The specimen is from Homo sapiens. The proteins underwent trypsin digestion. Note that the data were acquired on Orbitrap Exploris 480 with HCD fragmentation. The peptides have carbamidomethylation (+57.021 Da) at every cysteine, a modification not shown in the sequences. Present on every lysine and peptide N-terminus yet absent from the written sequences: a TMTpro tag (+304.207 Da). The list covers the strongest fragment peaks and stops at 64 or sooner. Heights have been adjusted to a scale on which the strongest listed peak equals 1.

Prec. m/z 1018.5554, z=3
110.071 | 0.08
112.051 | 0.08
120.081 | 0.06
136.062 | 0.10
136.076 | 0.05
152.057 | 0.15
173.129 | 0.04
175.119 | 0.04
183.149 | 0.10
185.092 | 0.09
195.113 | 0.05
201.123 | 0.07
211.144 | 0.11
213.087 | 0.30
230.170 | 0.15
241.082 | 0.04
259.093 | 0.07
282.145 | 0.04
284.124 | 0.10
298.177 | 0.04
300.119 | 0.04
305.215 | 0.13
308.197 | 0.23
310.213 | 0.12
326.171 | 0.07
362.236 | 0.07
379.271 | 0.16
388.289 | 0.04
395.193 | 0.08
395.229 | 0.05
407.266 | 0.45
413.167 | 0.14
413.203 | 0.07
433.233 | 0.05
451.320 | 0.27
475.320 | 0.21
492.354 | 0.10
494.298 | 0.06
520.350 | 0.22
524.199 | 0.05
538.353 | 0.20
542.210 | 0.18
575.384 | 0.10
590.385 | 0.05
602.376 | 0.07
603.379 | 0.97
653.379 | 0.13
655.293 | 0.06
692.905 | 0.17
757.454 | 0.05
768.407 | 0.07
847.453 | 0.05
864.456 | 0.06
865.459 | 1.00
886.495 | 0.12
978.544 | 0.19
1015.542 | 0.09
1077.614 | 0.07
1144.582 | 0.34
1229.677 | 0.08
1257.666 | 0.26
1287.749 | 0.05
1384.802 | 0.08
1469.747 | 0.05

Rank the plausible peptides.
GLQPGEEELPDISPPIVIPDDSK
Confidence: almost certain, 99%
Other candidates: none close

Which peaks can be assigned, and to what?
- IS-CO internal, 173.129
- LP-CO internal, 183.149
- SP internal, 185.092
- PP internal, 195.113
- IS internal, 201.123
- LP internal, 211.144
- PD internal, 213.087
- EE-H2O internal, 241.082
- EE internal, 259.093
- SPP internal, 282.145
- PGE internal, 284.124
- ISP internal, 298.177
- cleaved tag, 305.215
- PPI internal, 308.197
- PIV internal, 310.213
- LPD internal, 326.171
- b1+, 362.236
- ISPP internal, 395.229
- PPIV internal, 407.266
- PGEE internal, 413.167
- PDIS internal, 413.203
- y5++, 433.233
- y1+, 451.320
- b2+, 475.320
- PPIVI internal, 520.350
- y2+, 538.353
- PGEEE internal, 542.210
- a3+, 575.384
- b3+, 603.379
- y3+, 653.379
- PGEEEL internal, 655.293
- y10++, 692.905
- b5+, 757.454
- y4+, 768.407
- y5-H2O+, 847.453
- y5+, 865.459
- b6+, 886.495
- y6+, 978.544
- b7+, 1015.542
- y7+, 1077.614
- b8+, 1144.582
- a9+, 1229.677
- b9+, 1257.666
- y9+, 1287.749
- y10+, 1384.802
- b11+, 1469.747

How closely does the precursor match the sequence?
m/z (calc) = 1018.5561; error = -0.7 ppm.

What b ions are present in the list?
b1, b2, b3, b5, b6, b7, b8, b9 and b11.